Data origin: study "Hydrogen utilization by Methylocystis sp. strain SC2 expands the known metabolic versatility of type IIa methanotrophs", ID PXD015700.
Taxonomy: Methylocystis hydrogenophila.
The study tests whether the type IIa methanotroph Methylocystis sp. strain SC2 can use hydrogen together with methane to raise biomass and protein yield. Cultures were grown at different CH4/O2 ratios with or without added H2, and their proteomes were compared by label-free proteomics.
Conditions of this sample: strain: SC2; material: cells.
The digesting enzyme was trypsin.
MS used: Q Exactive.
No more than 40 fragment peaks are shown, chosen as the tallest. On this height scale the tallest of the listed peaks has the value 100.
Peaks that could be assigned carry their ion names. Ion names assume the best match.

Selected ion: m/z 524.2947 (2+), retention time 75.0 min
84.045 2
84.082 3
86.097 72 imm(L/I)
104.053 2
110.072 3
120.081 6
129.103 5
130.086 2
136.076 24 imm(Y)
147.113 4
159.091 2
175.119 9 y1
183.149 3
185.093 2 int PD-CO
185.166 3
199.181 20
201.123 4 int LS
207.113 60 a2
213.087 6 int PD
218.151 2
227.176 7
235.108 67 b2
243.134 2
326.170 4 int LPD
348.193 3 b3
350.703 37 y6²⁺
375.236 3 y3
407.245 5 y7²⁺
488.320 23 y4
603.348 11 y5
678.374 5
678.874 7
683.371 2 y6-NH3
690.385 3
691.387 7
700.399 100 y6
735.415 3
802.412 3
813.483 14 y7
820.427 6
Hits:
1. AYLPDLSLR (0.99)
Share of listed intensity explained: 82%; Backbone bonds with an ion: 6 of 8; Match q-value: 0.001; From protein: ABC transporter ATP-binding protein/permease (EHO51_00015, A0A3G8M9E7); Precursor neutral mass: 1046.575 Da; Stretches of unproven order: A1-Y2, S7-L8